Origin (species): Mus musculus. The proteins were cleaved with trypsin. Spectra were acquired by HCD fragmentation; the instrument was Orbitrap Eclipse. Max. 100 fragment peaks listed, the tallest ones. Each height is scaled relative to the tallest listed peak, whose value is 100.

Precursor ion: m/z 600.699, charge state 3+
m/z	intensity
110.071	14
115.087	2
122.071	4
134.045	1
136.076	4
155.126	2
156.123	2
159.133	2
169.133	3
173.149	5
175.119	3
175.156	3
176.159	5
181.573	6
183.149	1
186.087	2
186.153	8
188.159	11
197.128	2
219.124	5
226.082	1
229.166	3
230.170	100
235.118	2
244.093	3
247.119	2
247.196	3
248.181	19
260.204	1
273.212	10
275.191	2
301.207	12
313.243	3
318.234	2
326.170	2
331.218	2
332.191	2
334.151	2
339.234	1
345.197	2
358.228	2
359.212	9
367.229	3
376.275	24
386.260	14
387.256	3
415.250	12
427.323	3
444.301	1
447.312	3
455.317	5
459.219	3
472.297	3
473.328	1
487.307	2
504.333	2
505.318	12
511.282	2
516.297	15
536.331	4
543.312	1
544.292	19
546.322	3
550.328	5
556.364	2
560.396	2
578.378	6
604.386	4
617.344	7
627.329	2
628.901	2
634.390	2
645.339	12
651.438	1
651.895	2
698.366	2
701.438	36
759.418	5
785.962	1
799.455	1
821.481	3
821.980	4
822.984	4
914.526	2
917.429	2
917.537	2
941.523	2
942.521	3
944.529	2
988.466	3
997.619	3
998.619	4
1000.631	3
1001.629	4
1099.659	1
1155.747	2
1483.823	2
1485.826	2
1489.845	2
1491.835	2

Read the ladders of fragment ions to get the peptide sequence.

Precursor m/z = 600.699, charge = 3+, neutral mass = 1799.075 Da.

y series, read from the C-terminus, beginning at water plus a proton (19.018):
y1 376.275: +357.257 = K(+229.16)
y2 505.318: +129.043 = E
y3 604.386: +99.068 = V
y4 701.438: +97.052 = P
y6 1155.747: +454.309 = maybe K(+229.16) + P; order not shown
Intact peptide (MH+) less the final y ion: 644.34 = an open gap

b series, read from the N-terminus, beginning at a proton (1.007):
b1 301.207: +300.200 = A with the terminal +229.16
b2 415.250: +114.043 = N
b3 544.292: +129.042 = E
b4 645.339: +101.047 = T
b6 1099.659: +454.320 = maybe K(+229.16) + P; order not shown

The steps fix [+229.1629]-ANET[454.320 Da]PVEK[+229.1629], where a mass stands for residues that they leave open.

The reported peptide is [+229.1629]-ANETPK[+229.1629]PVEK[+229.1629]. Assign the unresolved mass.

The gap of 454.320 is PK[+229.1629], calculated 454.311.
The whole peptide comes to 1799.076 Da, against 1799.075 measured.

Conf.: 99%
Marked peaks:
| m/z | ion |
|---|---|
| 230.170 | whole tag |
| 273.212 | a1+ |
| 301.207 | b1+ |
| 326.170 | internal PVE |
| 376.275 | y1+ |
| 387.256 | a2+ |
| 415.250 | b2+ |
| 487.307 | y2-H2O+ |
| 505.318 | y2+ |
| 516.297 | a3+ |
| 544.292 | b3+ |
| 550.328 | b6++ |
| 556.364 | internal TPK[+229.1629] |
| 578.378 | y6++ |
| 604.386 | y3+ |
| 617.344 | a4+ |
| 627.329 | b4-H2O+ |
| 628.901 | y7++ |
| 645.339 | b4+ |
| 651.438 | internal PK[+229.1629]PV |
| 701.438 | y4+ |
| 1099.659 | b6+ |
| 1155.747 | y6+ |